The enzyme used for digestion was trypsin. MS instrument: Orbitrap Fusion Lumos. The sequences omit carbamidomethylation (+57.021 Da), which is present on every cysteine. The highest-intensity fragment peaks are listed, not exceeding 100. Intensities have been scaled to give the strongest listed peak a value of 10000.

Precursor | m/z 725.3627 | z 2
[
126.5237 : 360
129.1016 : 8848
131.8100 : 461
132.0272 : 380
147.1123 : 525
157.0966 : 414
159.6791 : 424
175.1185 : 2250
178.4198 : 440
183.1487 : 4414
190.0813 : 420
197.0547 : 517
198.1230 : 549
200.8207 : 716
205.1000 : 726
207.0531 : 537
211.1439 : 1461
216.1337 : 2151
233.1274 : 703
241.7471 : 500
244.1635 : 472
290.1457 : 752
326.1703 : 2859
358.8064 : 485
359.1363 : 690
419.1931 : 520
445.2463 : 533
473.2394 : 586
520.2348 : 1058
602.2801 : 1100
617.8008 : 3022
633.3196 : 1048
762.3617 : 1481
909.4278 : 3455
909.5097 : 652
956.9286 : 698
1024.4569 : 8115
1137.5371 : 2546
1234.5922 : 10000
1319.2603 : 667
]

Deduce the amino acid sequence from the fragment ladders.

The neutral mass calculated from the precursor m/z 725.3627 and charge 2+ is 1448.711 Da.

y ladder as read from the C-terminus, with water plus a proton (19.018) as the base:
y1 175.1185: +156.1007 = R
y2 290.1457: +115.0272 = D
y4 520.2348: +230.0891 = possibly E + T, or M + V (order not shown)
y5 633.3196: +113.0848 = L/I
y6 762.3617: +129.0421 = E
y7 909.4278: +147.0661 = F
y8 1024.4569: +115.0291 = D
y9 1137.5371: +113.0802 = L/I
y10 1234.5922: +97.0551 = P
Beyond the last y ion, up to the whole peptide (MH+): 215.13 = possibly K + S (order not shown)

Sequence with mass gaps: <215.13>PLDFEL<230.0891>DR. Mass does not tell L from I, so L stands for either.

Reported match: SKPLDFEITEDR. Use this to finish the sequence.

215.13 Da is SK, whose residues add up to 215.127.
230.0891 Da is TE, whose residues add up to 230.090.
The whole peptide comes to 1448.715 Da, against 1448.711 measured.

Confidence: 99%
Annotated peaks: y_1 (175.12) | y_2 (290.15) | y_4 (520.23) | y_5 (633.32) | y_6 (762.36) | y_7 (909.43) | y_8 (1024.46) | y_9 (1137.54) | y_10 (1234.59) | y_10++ (617.80) | b_2 (216.13) | b_2-H2O (198.12) | internal PL-CO (183.15) | internal PL (211.14) | internal PLD (326.17) | internal PLDF (473.24) | internal PLDFE (602.28)